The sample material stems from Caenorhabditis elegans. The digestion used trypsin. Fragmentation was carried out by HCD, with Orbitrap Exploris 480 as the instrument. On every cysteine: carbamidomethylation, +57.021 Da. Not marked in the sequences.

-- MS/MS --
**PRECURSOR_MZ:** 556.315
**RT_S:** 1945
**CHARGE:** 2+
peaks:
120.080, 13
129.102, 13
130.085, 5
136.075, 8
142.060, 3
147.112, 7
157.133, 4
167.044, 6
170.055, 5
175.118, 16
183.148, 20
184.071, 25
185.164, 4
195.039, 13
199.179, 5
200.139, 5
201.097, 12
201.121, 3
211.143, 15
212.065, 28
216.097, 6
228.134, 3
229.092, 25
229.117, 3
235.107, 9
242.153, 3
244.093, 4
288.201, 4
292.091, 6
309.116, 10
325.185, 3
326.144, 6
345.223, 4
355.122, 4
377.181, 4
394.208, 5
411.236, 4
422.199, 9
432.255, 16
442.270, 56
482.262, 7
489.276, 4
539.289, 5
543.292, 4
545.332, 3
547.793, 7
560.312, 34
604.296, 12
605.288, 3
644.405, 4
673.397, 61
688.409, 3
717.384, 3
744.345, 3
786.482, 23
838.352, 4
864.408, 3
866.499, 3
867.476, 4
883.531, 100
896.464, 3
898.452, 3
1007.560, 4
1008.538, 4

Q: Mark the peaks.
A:
883.531 y8
673.397 y6
442.270 y8(2+)
560.312 y5
212.065 b2-NH3
229.092 b2
786.482 y7
183.148 internal PL-CO
175.118 y1
432.255 y4
211.143 internal PL
201.097 a2
309.116 b3-NH3
422.199 b4-NH3
547.793 p-NH3(2+)
326.144 b3
216.097 internal QS
345.223 y3
288.201 y2
325.185 internal NPL
866.499 y8-NH3

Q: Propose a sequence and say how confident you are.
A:
  NNPLLQSGIR - 99%

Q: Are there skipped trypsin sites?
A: Count: 0.

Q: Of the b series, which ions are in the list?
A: b2 and b3.

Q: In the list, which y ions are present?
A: y1, y2, y3, y4, y5, y6, y7 and y8.

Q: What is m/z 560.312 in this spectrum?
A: Peak m/z 560.312 -> y5: the last 5 residues (QSGIR), charge 1+.